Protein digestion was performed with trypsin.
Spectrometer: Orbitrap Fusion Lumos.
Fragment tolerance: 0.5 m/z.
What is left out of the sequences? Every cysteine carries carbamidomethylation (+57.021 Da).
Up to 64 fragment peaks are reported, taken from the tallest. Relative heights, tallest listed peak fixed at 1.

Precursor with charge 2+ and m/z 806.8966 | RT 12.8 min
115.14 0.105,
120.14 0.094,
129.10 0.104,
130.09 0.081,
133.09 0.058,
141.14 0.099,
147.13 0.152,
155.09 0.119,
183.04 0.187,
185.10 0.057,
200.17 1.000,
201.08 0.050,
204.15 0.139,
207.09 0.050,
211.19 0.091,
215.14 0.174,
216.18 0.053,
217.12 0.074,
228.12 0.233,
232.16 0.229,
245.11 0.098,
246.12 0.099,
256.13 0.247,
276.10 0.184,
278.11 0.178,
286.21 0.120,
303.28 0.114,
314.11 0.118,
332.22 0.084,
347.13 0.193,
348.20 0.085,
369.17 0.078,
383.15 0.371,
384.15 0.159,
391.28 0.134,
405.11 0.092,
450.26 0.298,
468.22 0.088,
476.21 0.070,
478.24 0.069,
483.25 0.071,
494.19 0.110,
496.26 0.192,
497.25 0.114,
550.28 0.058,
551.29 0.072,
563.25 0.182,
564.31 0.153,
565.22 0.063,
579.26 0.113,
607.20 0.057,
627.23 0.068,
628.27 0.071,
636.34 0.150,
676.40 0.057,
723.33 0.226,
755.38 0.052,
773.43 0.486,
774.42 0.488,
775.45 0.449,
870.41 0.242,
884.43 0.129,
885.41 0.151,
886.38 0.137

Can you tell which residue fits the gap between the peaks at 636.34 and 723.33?
It works out to 86.99, which fits serine (S) (residue mass 87.03).

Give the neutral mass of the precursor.
Multiplying (m/z − 1.00728) by 2 gives a neutral mass of 1611.779 Da.

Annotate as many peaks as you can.
147.13 = y1; 246.12 = y2; 303.28 = y3; 450.26 = y4; 579.26 = y5; 636.34 = y6; 723.33 = y7; 870.41 = y8; 607.20 = y11^2; 228.12 = b2; 129.10 = y1-18; 286.21 = y3-17; 211.19 = b2-17; 383.15 = b4-17; 483.25 = b5-18; 200.17 = a2; 120.14 = Imm-F

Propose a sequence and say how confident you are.
NIDGTIEFSGEFGVK - very high

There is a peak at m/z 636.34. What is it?
The identity of the m/z 636.34 peak is y6: the last 6 residues (GEFGVK), charge 1+.

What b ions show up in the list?
b2.

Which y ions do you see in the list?
y1, y2, y3, y4, y5, y6, y7, y8 and y11.